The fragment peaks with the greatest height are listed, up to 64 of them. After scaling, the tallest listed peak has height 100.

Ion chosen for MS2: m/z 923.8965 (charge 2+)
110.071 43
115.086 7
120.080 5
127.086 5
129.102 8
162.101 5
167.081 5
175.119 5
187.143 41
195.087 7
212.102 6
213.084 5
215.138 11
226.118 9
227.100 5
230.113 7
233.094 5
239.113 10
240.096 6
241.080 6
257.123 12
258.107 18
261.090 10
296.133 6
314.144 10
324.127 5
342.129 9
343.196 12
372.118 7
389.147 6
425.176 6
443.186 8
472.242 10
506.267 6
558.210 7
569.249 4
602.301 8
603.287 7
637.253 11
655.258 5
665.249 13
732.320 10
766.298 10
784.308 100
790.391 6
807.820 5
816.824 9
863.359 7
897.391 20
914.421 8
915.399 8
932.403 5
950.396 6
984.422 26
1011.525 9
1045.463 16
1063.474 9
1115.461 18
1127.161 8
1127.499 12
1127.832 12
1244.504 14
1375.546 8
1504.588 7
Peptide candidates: {"TLQEMEMSLPEDEGHT": "90%"}
Modified residues: none | Elemental formula: C75H119N19O31S2 | Precursor error: +1.3 ppm | Backbone bonds with an ion: 12 of 15 | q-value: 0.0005 | From protein: Bromodomain-containing protein 7 (BRD7, Q9NPI1) | Protein's organism: Homo sapiens | Cleavage: one end was not made by the enzyme
Explained peaks:
110.071,imm(H)
187.143,a2
195.087,int GH
215.138,b2
227.100,int PE
230.113,int QE-CO
233.094,int EM-CO
239.113,y2-H2O
240.096,int QE-H2O
257.123,y2
258.107,int QE
261.090,int EM
296.133,y3-H2O
314.144,y3
324.127,int EGH
342.129,int PED
343.196,b3
389.147,int QEM
425.176,y4-H2O
443.186,y4
472.242,b4
558.210,y5
665.249,int PEDEGH
732.320,b6
766.298,y7-H2O
784.308,y7
807.820,y14-H2O 2+
816.824,y14 2+
863.359,b7
897.391,y8
950.396,b8
984.422,y9
1045.463,b9-H2O
1063.474,b9
1115.461,y10
1244.504,y11
1375.546,y12
1504.588,y13

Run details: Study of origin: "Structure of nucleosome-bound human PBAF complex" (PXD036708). organism=Homo sapiens. Sample details: strain: Expi293F; material: purified recombinant PBAF complex bound to acetylated nucleosome; treatment: DSS cross-linking with ADP-BeF3. Protease used: trypsin. For these measurements the instrument was Q Exactive and fragmentation was done by HCD.